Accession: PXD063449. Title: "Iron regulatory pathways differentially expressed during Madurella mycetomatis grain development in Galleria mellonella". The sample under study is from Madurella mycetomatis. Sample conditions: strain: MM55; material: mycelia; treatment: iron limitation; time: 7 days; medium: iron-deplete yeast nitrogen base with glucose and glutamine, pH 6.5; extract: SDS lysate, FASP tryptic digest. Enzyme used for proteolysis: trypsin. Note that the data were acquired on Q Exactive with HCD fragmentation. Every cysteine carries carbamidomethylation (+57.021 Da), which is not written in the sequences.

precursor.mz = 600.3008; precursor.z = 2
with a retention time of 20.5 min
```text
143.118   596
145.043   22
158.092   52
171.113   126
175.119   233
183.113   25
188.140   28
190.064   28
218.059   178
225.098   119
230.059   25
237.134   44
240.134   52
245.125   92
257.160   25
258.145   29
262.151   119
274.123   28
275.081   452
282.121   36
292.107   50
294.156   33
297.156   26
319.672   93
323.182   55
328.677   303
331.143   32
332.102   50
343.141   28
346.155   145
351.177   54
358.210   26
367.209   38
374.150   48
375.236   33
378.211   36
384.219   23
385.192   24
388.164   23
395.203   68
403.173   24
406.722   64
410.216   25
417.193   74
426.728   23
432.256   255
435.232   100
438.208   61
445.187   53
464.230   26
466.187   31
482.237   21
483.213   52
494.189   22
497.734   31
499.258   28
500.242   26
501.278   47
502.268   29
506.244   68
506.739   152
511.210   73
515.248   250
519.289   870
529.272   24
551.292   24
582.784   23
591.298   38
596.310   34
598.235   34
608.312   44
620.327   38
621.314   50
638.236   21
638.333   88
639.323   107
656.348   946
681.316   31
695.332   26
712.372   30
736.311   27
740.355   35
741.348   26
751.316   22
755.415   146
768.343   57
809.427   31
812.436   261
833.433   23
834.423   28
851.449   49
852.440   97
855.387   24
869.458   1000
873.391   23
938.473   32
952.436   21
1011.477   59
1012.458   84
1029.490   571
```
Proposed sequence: GLCGGVHSGLSR - 99%
Modifications: only the fixed ones; Calculated monoisotopic mass: 1198.5877 Da; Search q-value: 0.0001; Source protein: ATP synthase subunit gamma (MMYC01_200549, A0A175WGP4)
Ion assignments: 869.458 y9; 656.348 y6; 519.289 y5; 143.118 a2; 1029.490 y10; 275.081 internal CGG; 328.677 y6++; 812.436 y8; 432.256 y4; 515.248 y10++; 175.119 y1; 218.059 internal CG; 506.739 y10-NH3++; 755.415 y7; 171.113 b2; 262.151 y2; 225.098 internal HS; 639.323 y6-NH3; 435.232 y9++; 852.440 y9-NH3; 319.672 y6-H2O++; 245.125 y2-NH3; 638.333 y6-H2O; 1012.458 y10-NH3; 417.193 a5; 506.244 y10-H2O++; 395.203 internal HSGL; 406.722 y8++; 1011.477 y10-H2O; 768.343 b8; 351.177 internal GGVH; 445.187 b5; 240.134 internal SGL-H2O; 158.092 y1-NH3; 851.449 y9-H2O; 374.150 internal CGGV; 501.278 y5-H2O; 237.134 internal VH; 591.298 parent-H2O++; 378.211 y7++; 282.121 internal HSG; 740.355 a8; 294.156 internal GVH; 375.236 y3; 331.143 b3; 681.316 b7; 258.145 internal SGL; 274.123 internal LC; 190.064 internal CG-CO; 358.210 y3-NH3; 388.164 b4